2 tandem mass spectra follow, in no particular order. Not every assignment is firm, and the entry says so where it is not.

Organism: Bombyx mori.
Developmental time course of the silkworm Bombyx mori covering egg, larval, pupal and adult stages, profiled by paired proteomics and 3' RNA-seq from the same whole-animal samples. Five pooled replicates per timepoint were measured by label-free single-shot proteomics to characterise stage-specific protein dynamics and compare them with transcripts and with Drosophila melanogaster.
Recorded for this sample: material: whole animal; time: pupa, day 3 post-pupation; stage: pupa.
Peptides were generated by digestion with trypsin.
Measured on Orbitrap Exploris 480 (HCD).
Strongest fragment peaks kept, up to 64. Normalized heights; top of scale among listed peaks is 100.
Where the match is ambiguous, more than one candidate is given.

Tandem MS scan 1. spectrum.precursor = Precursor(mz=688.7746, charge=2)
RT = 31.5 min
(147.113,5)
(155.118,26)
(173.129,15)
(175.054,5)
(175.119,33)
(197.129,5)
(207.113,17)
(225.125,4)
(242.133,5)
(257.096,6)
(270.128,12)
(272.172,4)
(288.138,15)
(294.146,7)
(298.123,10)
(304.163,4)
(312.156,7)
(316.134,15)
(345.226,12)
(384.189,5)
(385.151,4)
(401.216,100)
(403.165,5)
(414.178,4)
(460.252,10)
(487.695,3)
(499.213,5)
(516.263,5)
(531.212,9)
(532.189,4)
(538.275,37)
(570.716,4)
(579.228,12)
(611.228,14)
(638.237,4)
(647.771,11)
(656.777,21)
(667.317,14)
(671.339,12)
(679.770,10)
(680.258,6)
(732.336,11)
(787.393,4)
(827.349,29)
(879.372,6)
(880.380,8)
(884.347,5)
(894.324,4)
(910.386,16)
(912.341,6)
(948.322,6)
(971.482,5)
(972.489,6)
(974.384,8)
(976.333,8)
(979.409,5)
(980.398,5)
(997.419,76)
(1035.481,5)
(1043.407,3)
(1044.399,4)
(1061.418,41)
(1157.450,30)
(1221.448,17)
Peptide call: [+42.0106]-LC[+57.0215]SM[+15.9949]C[+57.0215]EHPER (confidence 0.80)
Interpreted peaks: y1 +R (175.119), y2 +E (304.163), y3 +P (401.216), y4 +H (538.275), y5 +E (667.317), y6 +C[+57.0215] (827.349), y6++ (414.178), y7 +M[+15.9949] (974.384), y7++ (487.695), y8 +S (1061.418), y8++ (531.212), y9 +C[+57.0215] (1221.448), y9++ (611.228), b2 +[+42.0106]-LC[+57.0215] (316.134), b3 +S (403.165), b7 (976.333), y3-NH3 (384.189), y7-CH4SO (910.386), y8-CH4SO (997.419), y8-H2O (1043.407), y8-NH3 (1044.399), y8-CH4SO++ (499.213), y9-CH4SO (1157.450), y9-CH4SO++ (579.228), b2-H2O (298.123), b3-H2O (385.151), b4-H2O (532.189), b7-CH4SO (912.341), a2 (288.138), parent-CH4SO++ (656.777), parent-H2O++ (679.770), parent-NH3++ (680.258)

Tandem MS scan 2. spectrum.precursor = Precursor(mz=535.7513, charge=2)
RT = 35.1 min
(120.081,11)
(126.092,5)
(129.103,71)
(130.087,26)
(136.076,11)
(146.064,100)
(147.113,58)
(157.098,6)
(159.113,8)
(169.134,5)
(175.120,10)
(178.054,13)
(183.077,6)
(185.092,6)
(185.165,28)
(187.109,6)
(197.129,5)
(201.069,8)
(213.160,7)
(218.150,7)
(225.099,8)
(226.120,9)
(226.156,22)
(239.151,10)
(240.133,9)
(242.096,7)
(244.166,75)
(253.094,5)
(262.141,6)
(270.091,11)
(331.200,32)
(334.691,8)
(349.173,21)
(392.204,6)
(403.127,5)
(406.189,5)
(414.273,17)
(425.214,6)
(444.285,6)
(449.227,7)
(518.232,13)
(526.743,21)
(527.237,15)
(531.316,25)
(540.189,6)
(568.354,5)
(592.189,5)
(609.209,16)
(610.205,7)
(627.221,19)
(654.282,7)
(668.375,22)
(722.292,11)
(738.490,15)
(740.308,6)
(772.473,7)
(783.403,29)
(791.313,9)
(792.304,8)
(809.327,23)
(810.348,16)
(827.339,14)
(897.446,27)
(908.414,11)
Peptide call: [+26.0157]-M[+15.9949]NDHSISPK (confidence 0.90)
Interpreted peaks: y1 +K (147.113), y2 +P (244.166), y3 +S (331.200), y4 +I (444.285), y5 +S (531.316), y6 +H (668.375), y6++ (334.691), y7 +D (783.403), y7++ (392.204), y8 +N (897.446), y8++ (449.227), b3 +[+26.0157]-M[+15.9949]ND (403.127), b4 +H (540.189), b5 +S (627.221), b6 +I (740.308), b7 +S (827.339), y1-H2O (129.103), y1-NH3 (130.087), y2-H2O (226.156), b2-H2O (270.091), b5-H2O (609.209), b6-H2O (722.292), b7-H2O (809.327), a1 (146.064), parent-H2O++ (526.743), parent-NH3++ (527.237), internal SP-CO (157.098), internal SP (185.092), internal HS (225.099), internal DH (253.094), internal HSIS (425.214)